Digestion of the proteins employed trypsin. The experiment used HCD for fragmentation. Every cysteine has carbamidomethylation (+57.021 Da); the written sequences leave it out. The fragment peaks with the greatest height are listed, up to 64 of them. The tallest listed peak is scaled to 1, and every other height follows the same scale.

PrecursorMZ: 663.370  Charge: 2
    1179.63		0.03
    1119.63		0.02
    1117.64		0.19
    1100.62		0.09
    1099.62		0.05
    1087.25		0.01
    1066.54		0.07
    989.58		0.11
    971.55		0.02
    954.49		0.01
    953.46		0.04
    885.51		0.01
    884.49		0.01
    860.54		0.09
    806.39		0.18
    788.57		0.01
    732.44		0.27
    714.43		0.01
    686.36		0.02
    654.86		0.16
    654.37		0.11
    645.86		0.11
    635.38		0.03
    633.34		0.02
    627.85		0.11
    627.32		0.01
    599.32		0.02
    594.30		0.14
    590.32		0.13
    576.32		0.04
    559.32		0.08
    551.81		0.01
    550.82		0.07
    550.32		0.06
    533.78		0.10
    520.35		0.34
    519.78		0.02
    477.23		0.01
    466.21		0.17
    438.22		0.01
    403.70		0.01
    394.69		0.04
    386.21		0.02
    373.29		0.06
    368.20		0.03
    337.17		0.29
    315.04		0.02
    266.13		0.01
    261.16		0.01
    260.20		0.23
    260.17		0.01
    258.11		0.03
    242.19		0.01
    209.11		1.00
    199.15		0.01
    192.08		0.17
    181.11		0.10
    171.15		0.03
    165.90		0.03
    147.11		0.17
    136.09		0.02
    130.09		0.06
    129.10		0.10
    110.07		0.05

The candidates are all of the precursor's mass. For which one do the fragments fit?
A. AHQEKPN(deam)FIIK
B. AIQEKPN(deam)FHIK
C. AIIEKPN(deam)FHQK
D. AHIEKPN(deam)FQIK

A (AHQEKPN(deam)FIIK).

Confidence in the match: almost certain
Ion assignments:
Imm-H: 110.07
y1-H2O: 129.10
y1-NH3: 130.09
y1: 147.11
a2: 181.11
b2: 209.11
y2-H2O: 242.19
internal QE: 258.11
y2: 260.20
internal FI: 261.16
internal HQ: 266.13
b3: 337.17
internal QEK-H2O: 368.20
y3: 373.29
internal QEK: 386.21
b7-H2O²⁺: 394.69
b7²⁺: 403.70
b4: 466.21
b8²⁺: 477.23
y4: 520.35
b9²⁺: 533.78
y9-H2O²⁺: 550.32
y9-H2O²⁺ M+1: 550.82
y9²⁺: 559.32
b10²⁺: 590.32
b5: 594.30
y10²⁺: 627.85
y5: 635.38
parent-H2O²⁺: 654.37
parent-NH3²⁺: 654.86
y6: 732.44
b7: 806.39
y7: 860.54
b8: 953.46
y8: 989.58
b9: 1066.54
y9-H2O: 1099.62
y9-NH3: 1100.62
y9: 1117.64
b10: 1179.63